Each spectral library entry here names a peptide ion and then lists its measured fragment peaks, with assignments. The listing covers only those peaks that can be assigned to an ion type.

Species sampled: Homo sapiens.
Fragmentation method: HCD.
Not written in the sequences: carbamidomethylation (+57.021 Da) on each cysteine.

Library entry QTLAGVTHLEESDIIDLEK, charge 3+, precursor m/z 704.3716
BEGIN PEAKS
(110.072; 24) (imm H),
(147.114; 19) (y1),
(212.104; 24) (b2-H2O),
(230.114; 19) (b2),
(258.146; 16) (y2-H2O),
(276.156; 18) (y2),
(326.172; 31) (b3-NH3),
(389.242; 29) (y3),
(395.716; 31) (b8-H2O++),
(397.209; 17) (b4-NH3),
(504.268; 34) (y4),
(617.353; 27) (y5),
(682.332; 27) (b13-H2O++),
(698.367; 59) (p-H2O+++),
(698.701; 100) (p-NH3+++),
(720.867; 29) (y12++),
(730.437; 17) (y6),
(771.393; 30) (y13++),
(849.436; 67) (y15++),
(853.429; 22) (b16-NH3++),
(884.955; 56) (y16++),
(885.457; 66) (y16++ 13C),
(932.498; 24) (y8),
(941.495; 34) (y17++),
(1061.536; 25) (y9),
(1190.585; 44) (y10),
(1303.667; 27) (y11)
END PEAKS
ID confidence: 0.99